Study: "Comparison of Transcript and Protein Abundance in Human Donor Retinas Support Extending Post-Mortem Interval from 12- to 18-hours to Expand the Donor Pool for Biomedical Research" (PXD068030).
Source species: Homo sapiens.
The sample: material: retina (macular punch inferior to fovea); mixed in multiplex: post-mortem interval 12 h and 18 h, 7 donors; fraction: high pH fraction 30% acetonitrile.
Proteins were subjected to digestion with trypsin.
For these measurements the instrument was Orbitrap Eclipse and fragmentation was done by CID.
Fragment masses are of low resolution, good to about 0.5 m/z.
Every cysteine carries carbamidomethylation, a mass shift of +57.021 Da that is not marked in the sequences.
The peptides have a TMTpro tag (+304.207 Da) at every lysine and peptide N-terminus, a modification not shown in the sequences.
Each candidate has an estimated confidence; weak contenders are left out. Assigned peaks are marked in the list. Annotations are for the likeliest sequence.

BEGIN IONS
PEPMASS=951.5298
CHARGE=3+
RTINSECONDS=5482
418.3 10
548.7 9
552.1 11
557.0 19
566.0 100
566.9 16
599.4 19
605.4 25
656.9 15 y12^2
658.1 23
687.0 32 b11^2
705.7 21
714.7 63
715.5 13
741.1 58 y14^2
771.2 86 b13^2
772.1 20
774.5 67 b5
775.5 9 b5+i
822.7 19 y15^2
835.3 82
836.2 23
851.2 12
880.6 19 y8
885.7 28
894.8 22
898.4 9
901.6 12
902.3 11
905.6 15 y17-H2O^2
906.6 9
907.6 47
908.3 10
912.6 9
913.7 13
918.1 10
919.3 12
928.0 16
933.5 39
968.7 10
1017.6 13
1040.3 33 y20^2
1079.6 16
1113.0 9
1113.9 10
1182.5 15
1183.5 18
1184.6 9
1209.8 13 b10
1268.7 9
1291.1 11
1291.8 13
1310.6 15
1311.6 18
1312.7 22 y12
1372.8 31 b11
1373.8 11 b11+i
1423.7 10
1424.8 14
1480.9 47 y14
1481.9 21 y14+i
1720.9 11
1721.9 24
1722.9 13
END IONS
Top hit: AMPVAPGPALYPAPAYTPELGLVPR
Certainty: 60%
Alternatives: none close